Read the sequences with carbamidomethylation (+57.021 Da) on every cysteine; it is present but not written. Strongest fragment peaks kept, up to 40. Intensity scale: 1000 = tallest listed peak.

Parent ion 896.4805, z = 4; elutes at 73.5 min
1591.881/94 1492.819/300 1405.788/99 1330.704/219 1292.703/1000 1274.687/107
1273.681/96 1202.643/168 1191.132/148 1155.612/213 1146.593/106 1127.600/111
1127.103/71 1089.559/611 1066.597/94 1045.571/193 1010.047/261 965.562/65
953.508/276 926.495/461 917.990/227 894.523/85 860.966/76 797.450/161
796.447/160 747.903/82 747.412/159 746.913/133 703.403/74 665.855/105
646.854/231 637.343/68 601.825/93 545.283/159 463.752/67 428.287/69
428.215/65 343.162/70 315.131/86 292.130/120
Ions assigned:
428.287 → y4
894.523 → y7 +FYR
965.562 → y8 +A
1066.597 → y9 +T
1292.703 → y11 +PE
646.854 → y11++
1405.788 → y12 +L
703.403 → y12++
1492.819 → y13 +S
746.913 → y13++
1591.881 → y14 +V
796.447 → y14++
860.966 → y15++ +E
917.990 → y16++ +N
953.508 → y17++ +A
1010.047 → y18++ +L
1045.571 → y19++ +A
1127.103 → y20++ +Y
1155.612 → y21++ +G
1191.132 → y22++ +A
797.450 → b8
926.495 → b9 +E
463.752 → b9++
1089.559 → b10 +Y
545.283 → b10++
1202.643 → b11 +I
601.825 → b11++
1273.681 → b12 +A
637.343 → b12++
1330.704 → b13 +G
665.855 → b13++
1274.687 → y11-H2O
292.130 → internal AGY
315.131 → internal ENA
343.162 → internal NEV
428.215 → internal AIEN
747.412 → y13++ M+1
747.903 → y13++ M+2
1127.600 → y20++ M+1
Suggested sequence: KVAIENAAEYIAGYALANEVSLPETAFYRPAIK (very high, 99%)
Calculated mass: 3581.8770 Da | Precursor error: +4.4 ppm | Cleavages seen: 19 of 32 | Taxon: Photorhabdus laumondii | Measured neutral mass: 3581.893 Da

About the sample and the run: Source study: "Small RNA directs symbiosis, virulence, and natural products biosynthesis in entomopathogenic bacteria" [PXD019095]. The origin of the sample is Photorhabdus laumondii. Digested with trypsin. Tandem mass spectra were obtained on Q Exactive.